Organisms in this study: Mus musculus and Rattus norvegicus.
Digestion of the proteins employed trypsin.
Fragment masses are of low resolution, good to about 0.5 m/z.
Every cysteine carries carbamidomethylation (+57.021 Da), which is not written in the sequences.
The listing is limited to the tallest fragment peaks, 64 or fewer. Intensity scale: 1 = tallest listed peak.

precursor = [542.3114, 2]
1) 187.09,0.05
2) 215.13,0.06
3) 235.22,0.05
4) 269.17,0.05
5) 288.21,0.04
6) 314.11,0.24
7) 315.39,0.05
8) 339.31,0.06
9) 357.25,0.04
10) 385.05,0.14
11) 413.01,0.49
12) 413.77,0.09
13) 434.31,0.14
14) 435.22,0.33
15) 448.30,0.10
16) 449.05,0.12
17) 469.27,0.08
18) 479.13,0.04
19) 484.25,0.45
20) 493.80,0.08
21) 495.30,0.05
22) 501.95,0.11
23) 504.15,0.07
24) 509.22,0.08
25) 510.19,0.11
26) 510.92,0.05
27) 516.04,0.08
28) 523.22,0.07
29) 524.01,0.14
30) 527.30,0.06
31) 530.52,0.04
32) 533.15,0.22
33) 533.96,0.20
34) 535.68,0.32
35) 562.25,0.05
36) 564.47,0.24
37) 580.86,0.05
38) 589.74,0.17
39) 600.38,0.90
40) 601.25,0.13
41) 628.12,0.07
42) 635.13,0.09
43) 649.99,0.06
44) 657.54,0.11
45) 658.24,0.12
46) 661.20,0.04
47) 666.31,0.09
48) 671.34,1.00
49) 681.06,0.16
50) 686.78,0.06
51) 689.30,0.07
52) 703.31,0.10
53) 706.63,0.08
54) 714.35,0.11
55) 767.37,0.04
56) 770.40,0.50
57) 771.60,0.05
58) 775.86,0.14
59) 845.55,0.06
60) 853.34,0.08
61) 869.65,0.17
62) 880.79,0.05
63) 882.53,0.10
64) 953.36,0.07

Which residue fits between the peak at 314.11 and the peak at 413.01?
The residue mass of valine (V) is 99.07, which matches the gap of 98.90.

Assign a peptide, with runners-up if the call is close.
- DVVVAPSQLR - confident

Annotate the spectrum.
187.09 -> a2, 215.13 -> b2, 288.21 -> y2, 314.11 -> b3, 413.01 -> b4, 435.22 -> y8^2, 484.25 -> b5, 533.15 -> precursor-H2O^2, 600.38 -> y5, 601.25 -> y5 isotope, 671.34 -> y6, 770.40 -> y7, 771.60 -> y7 isotope

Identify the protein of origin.
RIMS-binding protein 2 (Rimbp2, Q80U40, Mus musculus), residues 403 to 412 (not unique: other genes encoding it, 1).

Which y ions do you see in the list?
y2, y5, y6, y7 and y8.